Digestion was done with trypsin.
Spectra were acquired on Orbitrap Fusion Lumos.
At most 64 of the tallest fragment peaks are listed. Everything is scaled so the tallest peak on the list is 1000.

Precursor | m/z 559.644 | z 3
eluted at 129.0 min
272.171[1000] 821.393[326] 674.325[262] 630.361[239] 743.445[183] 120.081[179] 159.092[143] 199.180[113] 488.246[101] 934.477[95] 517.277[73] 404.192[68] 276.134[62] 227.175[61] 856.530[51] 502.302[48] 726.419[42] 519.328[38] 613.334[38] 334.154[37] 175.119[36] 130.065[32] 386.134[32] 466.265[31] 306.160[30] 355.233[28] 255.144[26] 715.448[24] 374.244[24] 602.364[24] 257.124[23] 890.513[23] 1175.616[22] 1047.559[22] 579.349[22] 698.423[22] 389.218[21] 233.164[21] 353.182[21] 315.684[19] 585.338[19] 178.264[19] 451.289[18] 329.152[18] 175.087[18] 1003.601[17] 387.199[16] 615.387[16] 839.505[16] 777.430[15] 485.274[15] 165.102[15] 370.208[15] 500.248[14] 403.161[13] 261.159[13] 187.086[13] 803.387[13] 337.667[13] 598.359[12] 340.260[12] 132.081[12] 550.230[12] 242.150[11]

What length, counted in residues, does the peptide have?
Its length is 13 residues.

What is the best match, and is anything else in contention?
IIFQQLLFWTDPR
Posterior probability: 99%

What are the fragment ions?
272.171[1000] [y2] 821.393[326] [y6] 674.325[262] [y5] 630.361[239] [b5] 743.445[183] [b6] 120.081[179] [Imm-F] 159.092[143] [Imm-W] 199.180[113] [a2] 488.246[101] [y4] 934.477[95] [y7] 517.277[73] [internal IFQQ] 404.192[68] [internal FQQ] 276.134[62] [internal FQ] 227.175[61] [b2] 856.530[51] [b7] 502.302[48] [b4] 726.419[42] [b6-NH3] 519.328[38] [?] 613.334[38] [b5-NH3] 334.154[37] [internal FW] 175.119[36] [y1] 130.065[32] [?] 386.134[32] [?] 466.265[31] [?] 306.160[30] [internal FW-CO] 355.233[28] [internal QLL] 255.144[26] [y2-NH3] 715.448[24] [a6] 374.244[24] [b3] 602.364[24] [a5] 257.124[23] [internal QQ] 890.513[23] [?] 1175.616[22] [y9] 1047.559[22] [y8] 579.349[22] [?] 698.423[22] [?] 389.218[21] [internal IFQ] 233.164[21] [internal IF-CO] 353.182[21] [?] 315.684[19] [?] 585.338[19] [?] 178.264[19] [?] 451.289[18] [?] 329.152[18] [y5-NH3++] 175.087[18] [?] 1003.601[17] [b8] 387.199[16] [y3] 615.387[16] [?] 839.505[16] [b7-NH3] 777.430[15] [?] 485.274[15] [b4-NH3] 165.102[15] [?] 370.208[15] [internal QQL] 500.248[14] [?] 403.161[13] [internal WTD] 261.159[13] [internal IF] 187.086[13] [?] 803.387[13] [y6-H2O] 337.667[13] [y5++] 598.359[12] [?] 340.260[12] [?] 132.081[12] [?] 550.230[12] [internal FWTD] 242.150[11] [internal QL]